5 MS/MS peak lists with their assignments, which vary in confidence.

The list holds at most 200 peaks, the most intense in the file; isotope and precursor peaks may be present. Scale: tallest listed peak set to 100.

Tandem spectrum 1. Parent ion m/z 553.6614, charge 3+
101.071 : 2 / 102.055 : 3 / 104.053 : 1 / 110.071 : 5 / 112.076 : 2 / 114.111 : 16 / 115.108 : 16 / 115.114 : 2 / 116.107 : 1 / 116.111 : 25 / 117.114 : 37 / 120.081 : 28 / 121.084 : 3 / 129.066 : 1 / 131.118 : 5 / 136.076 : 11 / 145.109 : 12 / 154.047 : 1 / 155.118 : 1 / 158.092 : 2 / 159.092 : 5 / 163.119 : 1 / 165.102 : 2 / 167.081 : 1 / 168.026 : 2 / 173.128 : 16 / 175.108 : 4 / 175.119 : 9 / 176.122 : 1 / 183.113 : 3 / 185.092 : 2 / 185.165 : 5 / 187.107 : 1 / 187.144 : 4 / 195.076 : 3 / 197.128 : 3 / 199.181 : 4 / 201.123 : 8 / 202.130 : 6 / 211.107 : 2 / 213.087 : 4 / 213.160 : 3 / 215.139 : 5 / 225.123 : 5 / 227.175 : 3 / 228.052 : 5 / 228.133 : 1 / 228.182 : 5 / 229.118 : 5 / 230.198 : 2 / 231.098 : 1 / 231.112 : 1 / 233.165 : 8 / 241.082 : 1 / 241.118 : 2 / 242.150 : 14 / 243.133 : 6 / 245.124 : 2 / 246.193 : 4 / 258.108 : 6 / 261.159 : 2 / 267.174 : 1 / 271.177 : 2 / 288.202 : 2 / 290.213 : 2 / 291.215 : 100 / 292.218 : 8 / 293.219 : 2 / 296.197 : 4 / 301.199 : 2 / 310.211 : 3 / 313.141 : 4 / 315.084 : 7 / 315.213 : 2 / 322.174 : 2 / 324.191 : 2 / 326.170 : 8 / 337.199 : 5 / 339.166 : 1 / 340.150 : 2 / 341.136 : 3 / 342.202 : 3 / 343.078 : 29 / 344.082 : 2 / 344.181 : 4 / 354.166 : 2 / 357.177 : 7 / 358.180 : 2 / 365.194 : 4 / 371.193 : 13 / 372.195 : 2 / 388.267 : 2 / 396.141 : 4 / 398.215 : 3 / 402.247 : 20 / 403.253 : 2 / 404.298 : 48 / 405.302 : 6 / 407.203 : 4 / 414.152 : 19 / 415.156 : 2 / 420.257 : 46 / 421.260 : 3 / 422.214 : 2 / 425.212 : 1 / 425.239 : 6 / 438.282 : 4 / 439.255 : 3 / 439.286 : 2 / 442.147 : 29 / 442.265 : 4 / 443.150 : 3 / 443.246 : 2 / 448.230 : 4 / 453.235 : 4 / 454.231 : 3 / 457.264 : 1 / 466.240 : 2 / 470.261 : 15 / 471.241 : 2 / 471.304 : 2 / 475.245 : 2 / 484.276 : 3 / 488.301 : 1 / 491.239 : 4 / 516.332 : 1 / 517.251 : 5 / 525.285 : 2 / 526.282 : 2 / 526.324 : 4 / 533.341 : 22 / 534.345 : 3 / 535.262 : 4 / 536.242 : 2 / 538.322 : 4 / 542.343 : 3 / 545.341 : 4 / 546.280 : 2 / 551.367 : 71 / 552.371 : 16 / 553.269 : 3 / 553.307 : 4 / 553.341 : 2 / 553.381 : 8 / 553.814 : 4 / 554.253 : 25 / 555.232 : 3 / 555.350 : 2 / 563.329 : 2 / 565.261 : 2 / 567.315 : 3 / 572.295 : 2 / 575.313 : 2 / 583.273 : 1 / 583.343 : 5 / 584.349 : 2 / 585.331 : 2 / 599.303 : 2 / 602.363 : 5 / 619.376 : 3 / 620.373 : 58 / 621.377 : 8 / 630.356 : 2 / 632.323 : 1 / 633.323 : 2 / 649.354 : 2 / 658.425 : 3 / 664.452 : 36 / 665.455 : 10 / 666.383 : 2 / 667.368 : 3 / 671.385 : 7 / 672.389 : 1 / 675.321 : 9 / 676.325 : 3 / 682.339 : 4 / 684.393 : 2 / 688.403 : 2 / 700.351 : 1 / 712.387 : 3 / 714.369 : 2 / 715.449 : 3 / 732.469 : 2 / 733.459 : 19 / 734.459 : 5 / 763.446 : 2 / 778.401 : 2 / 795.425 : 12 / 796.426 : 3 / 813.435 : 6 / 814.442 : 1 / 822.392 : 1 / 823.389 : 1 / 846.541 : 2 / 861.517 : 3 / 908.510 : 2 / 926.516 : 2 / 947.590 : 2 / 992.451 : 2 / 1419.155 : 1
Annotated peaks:
291.215  y1
420.257  y2
533.341  y3
267.174  y3++
620.373  y4
733.459  y5
846.541  y6
947.590  y7
242.150  b2
371.193  b3
470.261  b4
583.343  b5
712.387  b6
813.435  b7
926.516  b8
402.247  y2-H2O
602.363  y4-H2O
715.449  y5-H2O
225.123  b2-NH3
354.166  b3-NH3
453.235  b4-NH3
795.425  b7-H2O
908.510  b8-H2O
442.265  a4
555.350  a5
684.393  a6
324.191  internal EVI-H2O
326.170  internal IET-H2O
339.166  internal QEV-H2O
342.202  internal EVI
344.181  internal IET
357.177  internal QEV
457.264  internal IETL
471.241  internal EVIE
101.071  immonium Q
102.055  immonium E
145.109  intact tag
114.111  tag reporter
115.108  tag reporter
115.114  tag reporter
116.107  tag reporter
116.111  tag reporter
117.114  tag reporter
292.218  y1 isotope
293.219  y1 2nd isotope
358.180  internal QEV isotope
372.195  b3 isotope
403.253  y2-H2O isotope
421.260  y2 isotope
534.345  y3 isotope
584.349  b5 isotope
621.377  y4 isotope
734.459  y5 isotope
796.426  b7-H2O isotope
814.442  b7 isotope
Proposed peptide: LQEVIETLLSLEK[iTRAQ4plex]
Match probability: 99%
PTMs: an iTRAQ 4-plex tag on K13
Error: -0.0 ppm
Backbone bonds with an ion: 11 of 12

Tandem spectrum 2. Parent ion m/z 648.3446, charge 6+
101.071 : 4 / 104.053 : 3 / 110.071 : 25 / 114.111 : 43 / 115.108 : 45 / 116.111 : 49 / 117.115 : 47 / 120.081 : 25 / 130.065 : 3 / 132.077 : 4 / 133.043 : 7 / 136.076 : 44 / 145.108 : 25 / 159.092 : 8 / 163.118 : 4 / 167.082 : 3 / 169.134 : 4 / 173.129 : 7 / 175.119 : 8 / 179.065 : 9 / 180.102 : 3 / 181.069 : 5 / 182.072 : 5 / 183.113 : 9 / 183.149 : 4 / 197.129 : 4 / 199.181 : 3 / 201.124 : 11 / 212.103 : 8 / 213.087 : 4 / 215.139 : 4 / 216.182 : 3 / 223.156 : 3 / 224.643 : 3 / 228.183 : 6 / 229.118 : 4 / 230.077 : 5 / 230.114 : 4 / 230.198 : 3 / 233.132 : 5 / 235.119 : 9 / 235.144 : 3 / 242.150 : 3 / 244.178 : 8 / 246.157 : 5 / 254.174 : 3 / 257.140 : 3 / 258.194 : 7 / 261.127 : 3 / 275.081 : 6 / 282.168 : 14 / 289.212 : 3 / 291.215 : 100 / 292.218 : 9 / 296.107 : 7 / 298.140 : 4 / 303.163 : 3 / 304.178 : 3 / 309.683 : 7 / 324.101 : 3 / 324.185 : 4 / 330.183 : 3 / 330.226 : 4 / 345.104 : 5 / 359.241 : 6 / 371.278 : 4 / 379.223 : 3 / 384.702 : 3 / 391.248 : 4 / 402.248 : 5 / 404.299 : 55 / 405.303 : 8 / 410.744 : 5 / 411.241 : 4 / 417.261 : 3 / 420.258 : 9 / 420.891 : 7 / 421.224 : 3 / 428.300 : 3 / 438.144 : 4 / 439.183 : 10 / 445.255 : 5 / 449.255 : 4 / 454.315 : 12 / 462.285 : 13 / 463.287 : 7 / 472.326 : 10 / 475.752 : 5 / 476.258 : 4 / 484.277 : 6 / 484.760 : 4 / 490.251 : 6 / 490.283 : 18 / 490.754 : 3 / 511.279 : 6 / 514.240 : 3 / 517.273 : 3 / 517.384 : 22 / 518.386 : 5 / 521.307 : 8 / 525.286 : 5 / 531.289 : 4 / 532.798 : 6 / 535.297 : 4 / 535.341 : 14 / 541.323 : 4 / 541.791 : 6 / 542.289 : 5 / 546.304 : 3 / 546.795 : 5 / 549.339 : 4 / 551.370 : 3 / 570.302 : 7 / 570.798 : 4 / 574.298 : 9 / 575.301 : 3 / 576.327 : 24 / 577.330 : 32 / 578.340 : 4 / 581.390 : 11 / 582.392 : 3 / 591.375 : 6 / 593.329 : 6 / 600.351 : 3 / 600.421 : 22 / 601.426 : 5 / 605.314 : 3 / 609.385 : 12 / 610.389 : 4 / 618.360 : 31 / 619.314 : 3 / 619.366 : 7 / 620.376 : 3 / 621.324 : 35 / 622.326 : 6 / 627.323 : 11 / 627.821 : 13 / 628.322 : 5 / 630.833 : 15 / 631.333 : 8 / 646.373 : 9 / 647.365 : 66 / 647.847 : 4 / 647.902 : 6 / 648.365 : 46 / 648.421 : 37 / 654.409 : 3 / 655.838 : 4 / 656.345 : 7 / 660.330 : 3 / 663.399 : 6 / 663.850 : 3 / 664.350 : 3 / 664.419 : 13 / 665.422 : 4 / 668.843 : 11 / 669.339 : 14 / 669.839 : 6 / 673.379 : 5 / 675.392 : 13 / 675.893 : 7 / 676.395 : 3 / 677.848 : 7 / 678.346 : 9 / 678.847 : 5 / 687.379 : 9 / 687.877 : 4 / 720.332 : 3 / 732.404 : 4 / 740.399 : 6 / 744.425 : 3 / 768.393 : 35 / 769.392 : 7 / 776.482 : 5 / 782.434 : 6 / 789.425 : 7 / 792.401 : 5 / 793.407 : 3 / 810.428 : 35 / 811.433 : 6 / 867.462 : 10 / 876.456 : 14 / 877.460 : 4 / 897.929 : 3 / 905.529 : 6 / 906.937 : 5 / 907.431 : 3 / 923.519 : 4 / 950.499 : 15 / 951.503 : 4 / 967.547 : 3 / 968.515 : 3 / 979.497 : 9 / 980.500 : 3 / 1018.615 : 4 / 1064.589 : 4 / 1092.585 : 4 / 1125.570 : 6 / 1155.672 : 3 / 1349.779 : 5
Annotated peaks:
291.215  y1
404.299  y2
535.341  y3
663.399  y4
776.482  y5
905.529  y6
1018.615  y7
1155.672  y8
1349.779  y10
675.392  y10++
282.168  b1
379.223  b2
605.314  b4
303.163  b4++
525.286  b7++
630.833  b9++
420.891  b9+++
687.379  b10++
646.373  y4-NH3
254.174  a1
438.144  internal NC[Carbamidomethyl]Y
439.183  internal PPEN[Deamidated]
445.255  internal N[Deamidated]GK[iTRAQ4plex]
484.277  internal IEIQ
514.240  internal TQFH
541.323  internal GK[iTRAQ4plex]PN
574.298  internal EN[Deamidated]GK[iTRAQ4plex]
101.071  immonium Q
104.053  immonium M
110.071  immonium H
120.081  immonium F
133.043  immonium C(cam)
136.076  immonium Y
145.108  intact tag
114.111  tag reporter
115.108  tag reporter
116.111  tag reporter
117.115  tag reporter
292.218  y1 isotope
405.303  y2 isotope
421.224  b9+++ isotope
575.301  internal EN[Deamidated]GK[iTRAQ4plex] isotope
631.333  b9++ isotope
675.893  y10++ isotope
676.395  y10++ 2nd isotope
687.877  b10++ isotope
Proposed peptide: [iTRAQ4plex]-HPPEN[Deamidated]GK[iTRAQ4plex]PNILNC[Carbamidomethyl]YVTQFHPPHIEIQMLK[iTRAQ4plex]
Match probability: 80%
Close rivals: none of these (20%)

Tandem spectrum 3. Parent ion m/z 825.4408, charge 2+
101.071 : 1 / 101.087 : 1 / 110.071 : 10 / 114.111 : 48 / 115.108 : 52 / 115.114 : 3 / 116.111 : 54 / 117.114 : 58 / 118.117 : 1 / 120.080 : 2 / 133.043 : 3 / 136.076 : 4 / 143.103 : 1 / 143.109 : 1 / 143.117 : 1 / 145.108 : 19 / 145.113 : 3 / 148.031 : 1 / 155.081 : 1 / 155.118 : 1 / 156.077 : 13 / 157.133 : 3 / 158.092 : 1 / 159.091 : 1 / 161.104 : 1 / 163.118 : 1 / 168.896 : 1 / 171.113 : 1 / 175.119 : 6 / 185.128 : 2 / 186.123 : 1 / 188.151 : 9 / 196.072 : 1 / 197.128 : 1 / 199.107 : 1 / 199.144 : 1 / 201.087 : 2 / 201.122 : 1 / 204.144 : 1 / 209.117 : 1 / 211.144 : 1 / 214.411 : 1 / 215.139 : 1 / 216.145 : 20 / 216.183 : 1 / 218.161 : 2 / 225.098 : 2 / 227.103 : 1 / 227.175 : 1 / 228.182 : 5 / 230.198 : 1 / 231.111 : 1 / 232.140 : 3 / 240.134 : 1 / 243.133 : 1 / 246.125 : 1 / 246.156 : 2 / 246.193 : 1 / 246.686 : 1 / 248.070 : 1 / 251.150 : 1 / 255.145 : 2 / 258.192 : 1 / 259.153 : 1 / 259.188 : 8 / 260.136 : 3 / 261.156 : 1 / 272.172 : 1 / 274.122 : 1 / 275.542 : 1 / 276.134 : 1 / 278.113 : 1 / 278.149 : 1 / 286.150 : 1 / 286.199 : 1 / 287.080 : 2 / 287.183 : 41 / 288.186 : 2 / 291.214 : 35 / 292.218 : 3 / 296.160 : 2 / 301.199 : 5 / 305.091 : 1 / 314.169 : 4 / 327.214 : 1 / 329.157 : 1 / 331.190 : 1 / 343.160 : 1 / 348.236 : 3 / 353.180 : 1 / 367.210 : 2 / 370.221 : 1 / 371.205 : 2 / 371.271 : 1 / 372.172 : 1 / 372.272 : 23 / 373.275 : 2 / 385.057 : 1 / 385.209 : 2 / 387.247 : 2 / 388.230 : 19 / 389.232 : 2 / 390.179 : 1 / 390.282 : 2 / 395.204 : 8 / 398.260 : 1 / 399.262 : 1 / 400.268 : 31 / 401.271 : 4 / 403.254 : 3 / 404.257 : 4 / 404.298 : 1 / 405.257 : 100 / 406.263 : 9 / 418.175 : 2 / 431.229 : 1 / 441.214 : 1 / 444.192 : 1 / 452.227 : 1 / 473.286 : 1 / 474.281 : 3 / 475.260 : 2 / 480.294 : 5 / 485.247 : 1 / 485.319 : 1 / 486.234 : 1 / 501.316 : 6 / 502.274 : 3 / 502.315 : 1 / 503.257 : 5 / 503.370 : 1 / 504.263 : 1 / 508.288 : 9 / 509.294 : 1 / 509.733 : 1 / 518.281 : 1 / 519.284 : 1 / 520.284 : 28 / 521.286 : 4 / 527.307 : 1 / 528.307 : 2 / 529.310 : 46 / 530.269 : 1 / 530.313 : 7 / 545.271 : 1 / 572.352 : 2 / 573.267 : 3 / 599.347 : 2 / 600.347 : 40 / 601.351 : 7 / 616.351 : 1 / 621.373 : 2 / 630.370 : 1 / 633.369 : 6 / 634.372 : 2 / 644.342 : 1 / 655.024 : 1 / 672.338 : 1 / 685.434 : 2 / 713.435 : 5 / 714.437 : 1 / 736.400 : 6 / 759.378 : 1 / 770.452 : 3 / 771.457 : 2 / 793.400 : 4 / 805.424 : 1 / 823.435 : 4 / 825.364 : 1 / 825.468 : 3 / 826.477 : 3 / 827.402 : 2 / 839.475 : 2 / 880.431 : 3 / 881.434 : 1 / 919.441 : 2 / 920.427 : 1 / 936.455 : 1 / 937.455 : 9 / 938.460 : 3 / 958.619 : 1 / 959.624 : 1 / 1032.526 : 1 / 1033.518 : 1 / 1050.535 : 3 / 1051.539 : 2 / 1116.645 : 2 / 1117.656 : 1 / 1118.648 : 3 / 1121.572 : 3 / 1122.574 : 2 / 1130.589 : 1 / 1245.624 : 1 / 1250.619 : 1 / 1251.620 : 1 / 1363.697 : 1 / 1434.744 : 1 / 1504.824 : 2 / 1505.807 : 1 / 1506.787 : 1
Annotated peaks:
291.214  y1
405.257  y2
520.284  y3
633.369  y4
793.400  y5
880.431  y6
937.455  y7
1050.535  y8
1121.572  y9
1250.619  y10
1363.697  y11
1434.744  y12
216.145  b1
287.183  b2
400.268  b3
529.310  b4
600.347  b5
713.435  b6
770.452  b7
1130.589  b10
1245.624  b11
387.247  y2-H2O
388.230  y2-NH3
502.274  y3-H2O
503.257  y3-NH3
919.441  y7-H2O
920.427  y7-NH3
1032.526  y8-H2O
839.475  b8-H2O
188.151  a1
259.188  a2
372.272  a3
501.316  a4
572.352  a5
685.434  a6
143.117  internal LG-CO
157.133  internal AL-CO
171.113  internal LG
185.128  internal AL
201.087  internal EA
215.139  internal LE-CO
243.133  internal LE
246.125  internal C[Carbamidomethyl]L-CO
248.070  internal SC[Carbamidomethyl]
274.122  internal C[Carbamidomethyl]L
287.080  internal GSC[Carbamidomethyl]-H2O
296.160  internal ALE-H2O
305.091  internal GSC[Carbamidomethyl]
314.169  internal ALE
343.160  internal LN[Deamidated]N
385.209  internal ALEA
418.175  internal LGSC[Carbamidomethyl]
133.043  immonium C(cam)
145.108  intact tag
114.111  tag reporter
115.108  tag reporter
115.114  tag reporter
116.111  tag reporter
117.114  tag reporter
118.117  tag reporter isotope
288.186  b2 isotope
292.218  y1 isotope
373.275  a3 isotope
389.232  y2-NH3 isotope
401.271  b3 isotope
406.263  y2 isotope
502.315  a4 isotope
504.263  y3-NH3 isotope
521.286  y3 isotope
530.313  b4 isotope
601.351  b5 isotope
634.372  y4 isotope
714.437  b6 isotope
771.457  b7 isotope
881.434  y6 isotope
938.460  y7 isotope
1051.539  y8 isotope
1122.574  y9 isotope
1251.620  y10 isotope
Proposed peptide: [iTRAQ4plex]-AALEALGSC[Carbamidomethyl]LN[Deamidated]NK[iTRAQ4plex]
Match probability: 99%
PTMs: an iTRAQ 4-plex tag on the N-terminus, carbamidomethylation on C9, deamidation on N11 and an iTRAQ 4-plex tag on K13
Error: -1.7 ppm
Backbone bonds with an ion: 12 of 12

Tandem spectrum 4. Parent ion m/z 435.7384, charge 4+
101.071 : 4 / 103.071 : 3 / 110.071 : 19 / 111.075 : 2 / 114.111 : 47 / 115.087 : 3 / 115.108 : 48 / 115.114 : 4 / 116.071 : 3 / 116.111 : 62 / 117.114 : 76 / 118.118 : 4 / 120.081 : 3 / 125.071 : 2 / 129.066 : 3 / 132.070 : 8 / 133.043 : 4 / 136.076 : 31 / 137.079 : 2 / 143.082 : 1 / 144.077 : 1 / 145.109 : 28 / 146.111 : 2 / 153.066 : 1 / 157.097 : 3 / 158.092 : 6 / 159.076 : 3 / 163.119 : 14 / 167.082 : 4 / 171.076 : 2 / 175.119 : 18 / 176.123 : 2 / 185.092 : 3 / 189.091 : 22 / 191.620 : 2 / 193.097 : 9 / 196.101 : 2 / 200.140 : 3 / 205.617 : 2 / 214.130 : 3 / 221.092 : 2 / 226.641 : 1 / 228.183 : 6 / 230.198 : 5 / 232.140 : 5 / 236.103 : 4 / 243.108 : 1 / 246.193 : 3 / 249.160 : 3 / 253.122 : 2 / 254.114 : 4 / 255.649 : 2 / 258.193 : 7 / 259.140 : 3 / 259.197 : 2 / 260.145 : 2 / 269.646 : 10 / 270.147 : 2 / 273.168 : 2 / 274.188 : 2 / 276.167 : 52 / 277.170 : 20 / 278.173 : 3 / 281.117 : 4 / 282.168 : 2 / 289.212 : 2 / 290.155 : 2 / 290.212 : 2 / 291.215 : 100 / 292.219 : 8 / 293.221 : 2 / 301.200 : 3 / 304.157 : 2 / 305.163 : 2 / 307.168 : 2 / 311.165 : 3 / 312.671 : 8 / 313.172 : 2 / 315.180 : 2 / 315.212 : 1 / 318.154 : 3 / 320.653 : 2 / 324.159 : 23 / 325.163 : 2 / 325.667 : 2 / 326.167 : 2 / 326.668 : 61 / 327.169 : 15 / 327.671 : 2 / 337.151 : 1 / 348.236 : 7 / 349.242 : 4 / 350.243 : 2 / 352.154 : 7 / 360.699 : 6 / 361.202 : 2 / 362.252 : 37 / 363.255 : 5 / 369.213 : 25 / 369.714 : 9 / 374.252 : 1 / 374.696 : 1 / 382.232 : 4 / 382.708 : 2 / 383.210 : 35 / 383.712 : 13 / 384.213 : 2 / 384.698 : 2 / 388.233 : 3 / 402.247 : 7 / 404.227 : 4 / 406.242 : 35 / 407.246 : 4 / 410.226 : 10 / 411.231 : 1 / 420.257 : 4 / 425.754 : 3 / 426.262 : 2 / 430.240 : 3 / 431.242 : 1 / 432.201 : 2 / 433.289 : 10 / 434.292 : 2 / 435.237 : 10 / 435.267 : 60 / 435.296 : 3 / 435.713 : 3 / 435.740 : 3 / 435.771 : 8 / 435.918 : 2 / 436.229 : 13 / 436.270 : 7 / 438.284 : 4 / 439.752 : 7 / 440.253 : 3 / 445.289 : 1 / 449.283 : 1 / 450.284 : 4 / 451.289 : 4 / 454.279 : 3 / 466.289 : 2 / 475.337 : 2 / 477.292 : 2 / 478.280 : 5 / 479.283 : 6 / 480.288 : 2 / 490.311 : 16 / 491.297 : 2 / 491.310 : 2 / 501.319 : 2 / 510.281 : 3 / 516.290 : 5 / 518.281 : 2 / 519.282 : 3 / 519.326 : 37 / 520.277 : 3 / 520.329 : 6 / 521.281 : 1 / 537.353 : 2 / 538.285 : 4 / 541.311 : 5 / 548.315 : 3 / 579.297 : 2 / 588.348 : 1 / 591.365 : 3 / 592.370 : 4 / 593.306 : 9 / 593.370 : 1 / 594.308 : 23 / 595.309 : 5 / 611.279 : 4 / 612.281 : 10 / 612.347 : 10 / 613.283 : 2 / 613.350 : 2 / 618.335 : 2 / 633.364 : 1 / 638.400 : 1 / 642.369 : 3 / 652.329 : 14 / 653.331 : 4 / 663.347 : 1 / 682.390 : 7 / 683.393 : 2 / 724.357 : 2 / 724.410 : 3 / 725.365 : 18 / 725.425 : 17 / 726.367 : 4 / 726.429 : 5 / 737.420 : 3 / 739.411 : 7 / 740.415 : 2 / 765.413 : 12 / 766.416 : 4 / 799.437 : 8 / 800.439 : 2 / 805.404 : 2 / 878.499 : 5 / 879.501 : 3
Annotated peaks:
291.215  y1
538.285  y3
269.646  y3++
652.329  y4
326.668  y4++
765.413  y5
383.210  y5++
878.499  y6
439.752  y6++
618.335  y9++
258.193  b1
274.188  y1-NH3
520.277  y3-H2O
318.154  y4-NH3++
374.696  y5-NH3++
230.198  a1
133.043  immonium C(cam)
114.111  tag reporter
115.108  tag reporter
115.114  tag reporter
116.111  tag reporter
117.114  tag reporter
118.118  tag reporter isotope
259.197  b1 isotope
270.147  y3++ isotope
292.219  y1 isotope
293.221  y1 2nd isotope
327.169  y4++ isotope
327.671  y4++ 2nd isotope
383.712  y5++ isotope
384.213  y5++ 2nd isotope
440.253  y6++ isotope
521.281  y3-H2O isotope
653.331  y4 isotope
766.416  y5 isotope
879.501  y6 isotope
Proposed peptide: [iTRAQ4plex]-IM[Oxidation]PEDIIINC[Carbamidomethyl]SK[iTRAQ4plex] with an M+3 precursor
Match probability: 80%
Close rivals: [iTRAQ4plex]-IMP[Oxidation]EDIIINC[Carbamidomethyl]SK[iTRAQ4plex] with an M+3 precursor (10%)
The doubt is over which residue is modified.

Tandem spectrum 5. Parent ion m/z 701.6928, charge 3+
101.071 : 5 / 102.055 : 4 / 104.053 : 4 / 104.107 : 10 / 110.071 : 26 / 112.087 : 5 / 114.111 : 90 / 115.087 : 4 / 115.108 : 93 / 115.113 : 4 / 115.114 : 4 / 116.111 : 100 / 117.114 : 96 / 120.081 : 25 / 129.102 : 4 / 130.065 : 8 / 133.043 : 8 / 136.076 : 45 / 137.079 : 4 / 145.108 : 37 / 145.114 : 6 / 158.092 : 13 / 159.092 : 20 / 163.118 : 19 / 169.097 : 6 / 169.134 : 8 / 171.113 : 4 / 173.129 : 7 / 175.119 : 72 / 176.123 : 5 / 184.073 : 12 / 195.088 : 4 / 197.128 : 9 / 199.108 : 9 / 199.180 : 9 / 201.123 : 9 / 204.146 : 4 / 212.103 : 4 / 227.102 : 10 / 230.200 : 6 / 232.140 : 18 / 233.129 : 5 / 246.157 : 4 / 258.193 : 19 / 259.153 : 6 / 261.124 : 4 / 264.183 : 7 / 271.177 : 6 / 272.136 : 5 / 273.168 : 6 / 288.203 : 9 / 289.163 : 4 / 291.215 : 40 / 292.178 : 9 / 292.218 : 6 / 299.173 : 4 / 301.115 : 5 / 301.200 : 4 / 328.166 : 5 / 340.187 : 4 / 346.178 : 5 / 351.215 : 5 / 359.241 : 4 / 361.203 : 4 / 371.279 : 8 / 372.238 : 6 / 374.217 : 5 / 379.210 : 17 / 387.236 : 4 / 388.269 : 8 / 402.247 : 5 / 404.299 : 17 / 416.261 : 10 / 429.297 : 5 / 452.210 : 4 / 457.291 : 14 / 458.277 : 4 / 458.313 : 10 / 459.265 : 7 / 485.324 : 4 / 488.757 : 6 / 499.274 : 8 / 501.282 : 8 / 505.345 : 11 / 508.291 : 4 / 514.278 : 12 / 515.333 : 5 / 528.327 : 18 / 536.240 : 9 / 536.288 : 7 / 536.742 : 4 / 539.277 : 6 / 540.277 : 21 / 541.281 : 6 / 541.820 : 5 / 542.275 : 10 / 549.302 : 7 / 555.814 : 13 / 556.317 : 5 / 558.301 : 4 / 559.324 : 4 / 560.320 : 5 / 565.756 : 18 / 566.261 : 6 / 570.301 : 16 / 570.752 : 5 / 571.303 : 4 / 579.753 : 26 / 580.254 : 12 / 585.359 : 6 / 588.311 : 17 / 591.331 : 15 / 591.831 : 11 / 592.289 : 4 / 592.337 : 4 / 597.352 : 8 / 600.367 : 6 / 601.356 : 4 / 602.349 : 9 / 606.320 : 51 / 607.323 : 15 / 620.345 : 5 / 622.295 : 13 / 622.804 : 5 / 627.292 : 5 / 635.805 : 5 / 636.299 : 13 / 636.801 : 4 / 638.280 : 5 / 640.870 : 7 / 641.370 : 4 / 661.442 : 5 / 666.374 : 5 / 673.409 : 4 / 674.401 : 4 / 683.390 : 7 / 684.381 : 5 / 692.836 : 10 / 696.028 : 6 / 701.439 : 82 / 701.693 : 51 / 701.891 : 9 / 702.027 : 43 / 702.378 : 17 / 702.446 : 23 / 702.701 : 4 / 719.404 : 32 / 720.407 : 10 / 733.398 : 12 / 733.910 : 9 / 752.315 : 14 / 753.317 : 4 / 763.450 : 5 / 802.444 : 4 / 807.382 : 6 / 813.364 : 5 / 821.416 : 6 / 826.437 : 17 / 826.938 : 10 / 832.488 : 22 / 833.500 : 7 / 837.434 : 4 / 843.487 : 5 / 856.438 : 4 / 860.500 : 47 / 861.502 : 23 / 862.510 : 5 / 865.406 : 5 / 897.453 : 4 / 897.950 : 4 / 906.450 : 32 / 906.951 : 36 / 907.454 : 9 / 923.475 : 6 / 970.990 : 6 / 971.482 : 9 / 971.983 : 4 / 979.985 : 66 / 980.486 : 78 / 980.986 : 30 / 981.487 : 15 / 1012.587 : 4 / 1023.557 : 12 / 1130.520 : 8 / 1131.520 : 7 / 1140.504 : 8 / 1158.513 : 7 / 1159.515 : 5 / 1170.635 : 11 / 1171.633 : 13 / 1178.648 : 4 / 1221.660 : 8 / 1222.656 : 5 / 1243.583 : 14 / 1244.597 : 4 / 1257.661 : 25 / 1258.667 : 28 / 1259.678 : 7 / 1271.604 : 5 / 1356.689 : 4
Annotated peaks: no assignments
Proposed peptide: no peptide assigned

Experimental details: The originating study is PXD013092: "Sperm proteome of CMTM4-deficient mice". The sample under study is from Mus musculus. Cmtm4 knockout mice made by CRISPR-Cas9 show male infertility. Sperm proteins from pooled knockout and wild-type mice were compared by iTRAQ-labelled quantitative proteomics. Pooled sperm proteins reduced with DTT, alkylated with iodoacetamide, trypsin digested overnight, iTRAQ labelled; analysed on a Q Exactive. Recorded for this sample: material: sperm; itraq mix: Cmtm4 knockout and wild type. Protease used: trypsin. Source instrument: Q Exactive.